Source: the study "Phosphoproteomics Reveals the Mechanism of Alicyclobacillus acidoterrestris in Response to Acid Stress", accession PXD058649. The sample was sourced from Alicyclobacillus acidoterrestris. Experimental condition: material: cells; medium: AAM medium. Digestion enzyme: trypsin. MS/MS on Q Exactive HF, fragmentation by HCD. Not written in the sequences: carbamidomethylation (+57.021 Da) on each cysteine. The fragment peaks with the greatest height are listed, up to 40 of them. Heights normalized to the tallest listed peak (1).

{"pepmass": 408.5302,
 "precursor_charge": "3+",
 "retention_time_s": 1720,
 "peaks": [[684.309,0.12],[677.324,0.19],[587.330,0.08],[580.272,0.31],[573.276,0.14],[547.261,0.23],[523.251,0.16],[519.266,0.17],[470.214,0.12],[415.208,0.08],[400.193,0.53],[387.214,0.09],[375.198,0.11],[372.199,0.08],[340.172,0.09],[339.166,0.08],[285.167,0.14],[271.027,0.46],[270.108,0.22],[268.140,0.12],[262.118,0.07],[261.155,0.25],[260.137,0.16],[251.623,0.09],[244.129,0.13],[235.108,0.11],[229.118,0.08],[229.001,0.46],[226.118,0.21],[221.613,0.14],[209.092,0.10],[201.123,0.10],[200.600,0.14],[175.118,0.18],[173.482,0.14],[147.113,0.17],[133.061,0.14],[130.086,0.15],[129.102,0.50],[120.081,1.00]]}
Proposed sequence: DQRFPGDFNK (confidence 99%)
Molecular formula: C54H78N16O17 | Monoisotopic mass: 1222.5731 Da | Mass error: -3.5 ppm | Bonds covered: 6 of 9 | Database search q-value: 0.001 | Protein match: Global transcriptional regulator CodY (codY, T0C4N4) | Position in protein: 68-77 | Residues whose order the peaks leave open: D1-R3, D7-F8
Peaks accounted for:
* 147.11 = y1+
* 261.16 = y2+
* 523.25 = y4+
* 580.27 = y5+
* 677.32 = y6+
* 339.17 = y6++
* 400.19 = b3+
* 200.60 = b3++
* 547.26 = b4+
* 129.10 = y1-H2O+
* 130.09 = y1-NH3+
* 244.13 = y2-NH3+
* 684.31 = b6-NH3+
* 372.20 = a3+
* 519.27 = a4+
* 262.12 = int. FN
* 270.11 = int. PGD
* 285.17 = int. QR
* 120.08 = imm F